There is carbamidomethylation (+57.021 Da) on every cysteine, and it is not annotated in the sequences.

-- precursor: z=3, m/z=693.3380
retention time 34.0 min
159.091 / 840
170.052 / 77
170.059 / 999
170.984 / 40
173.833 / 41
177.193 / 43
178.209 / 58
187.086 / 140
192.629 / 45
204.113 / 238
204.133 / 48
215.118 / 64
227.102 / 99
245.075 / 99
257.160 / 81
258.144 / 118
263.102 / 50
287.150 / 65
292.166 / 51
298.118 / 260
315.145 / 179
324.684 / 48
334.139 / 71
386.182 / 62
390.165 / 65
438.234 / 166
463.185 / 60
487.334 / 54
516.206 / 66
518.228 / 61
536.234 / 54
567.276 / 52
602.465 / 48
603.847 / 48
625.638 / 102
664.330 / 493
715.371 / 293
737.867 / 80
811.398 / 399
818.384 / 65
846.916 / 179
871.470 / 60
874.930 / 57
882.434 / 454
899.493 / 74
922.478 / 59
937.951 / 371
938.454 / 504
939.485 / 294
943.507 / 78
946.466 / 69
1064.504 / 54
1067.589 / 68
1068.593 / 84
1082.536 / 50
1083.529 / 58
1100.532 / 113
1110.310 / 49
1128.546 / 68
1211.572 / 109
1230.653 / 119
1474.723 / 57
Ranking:
  WQAAFDEYKKFPEYQK: 0.99
Chemical formula: C100H136N22O27
Calculated mass: 2076.9945 Da
Mass error: -1.1 ppm
Share of listed intensity explained: 63%
Cleavages seen: 11 of 15
From protein: Heme A synthase (ctaA, A5FA69)
Measured neutral mass: 2076.992 Da
Residues the ladder does not order: A4-F5, D6-E7, Y14-K16
Peak identities: 159.09 Imm-W, 227.10 int PE, 245.08 int DE, 257.16 y2-H2O+, 258.14 y2-NH3+, 263.10 int FD, 287.15 a2+, 292.17 int YK, 298.12 b2-NH3+, 315.15 b2+, 334.14 int AFD, 386.18 b3+, 390.17 int PEY, 438.23 y3+, 463.19 int AFDE, 518.23 int PEYQ, 536.23 int DEYK, 567.28 y4+, 664.33 y5+, 737.87 y11++, 811.40 y6+, 846.92 y13++, 882.43 y14++, 937.95 y15-NH3++, 938.45 y15-NH3++ M+1, 939.49 y7+, 946.47 y15++, 1067.59 y8+, 1068.59 y8+ M+1, 1230.65 y9+, 1474.72 y11+

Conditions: organism=Flavobacterium johnsoniae UW101. Sample conditions: strain: UW101; extract: SDS-PAGE gel bands, trypsin digest. Proteolysis was carried out with trypsin. MS instrument: Orbitrap Fusion Lumos.